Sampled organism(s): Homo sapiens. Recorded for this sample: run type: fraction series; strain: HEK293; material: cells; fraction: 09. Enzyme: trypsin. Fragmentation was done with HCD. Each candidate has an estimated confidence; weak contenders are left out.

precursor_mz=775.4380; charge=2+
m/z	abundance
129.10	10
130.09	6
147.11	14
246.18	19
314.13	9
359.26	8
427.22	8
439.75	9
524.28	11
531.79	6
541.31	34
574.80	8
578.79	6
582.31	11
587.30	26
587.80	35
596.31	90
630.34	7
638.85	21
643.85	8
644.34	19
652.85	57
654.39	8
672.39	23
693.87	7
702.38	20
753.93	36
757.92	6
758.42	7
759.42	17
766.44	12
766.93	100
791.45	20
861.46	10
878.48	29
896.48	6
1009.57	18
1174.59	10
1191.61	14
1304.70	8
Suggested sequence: [Carbamyl]-RLIDLHSPSEIVK (prob. 99%)
PTMs: carbamylation on the N-terminus
Formula: C68H116N20O21
Monoisotopic mass: 1548.8624 Da
Share of listed intensity explained: 87%
Protein match: Small ribosomal subunit protein uS10 (RPS20, P60866)
Annotated peaks: precursor-NH3²⁺ at 766.93; b10²⁺ at 596.31; b11²⁺ at 652.85; b10-NH3²⁺ at 587.80; b4 at 541.31; b7 at 878.48; b10-H2O²⁺ at 587.30; y6 at 672.39; b12²⁺ at 702.38; b6 at 791.45; b11-NH3²⁺ at 644.34; y2 at 246.18; y9 at 1009.57; y7 at 759.42; y1 at 147.11; b10 at 1191.61; precursor-H2O²⁺ at 766.44; b4-NH3 at 524.28; b10-NH3 at 1174.59; b7-NH3 at 861.46; y1-H2O at 129.10; PSE internal at 314.13; b7²⁺ at 439.75; PSEI internal at 427.22; y3 at 359.26; b11-H2O²⁺ at 643.85; b11 at 1304.70; b5 at 654.39; b12-NH3²⁺ at 693.87; y8 at 896.48; b9²⁺ at 531.79; y1-NH3 at 130.09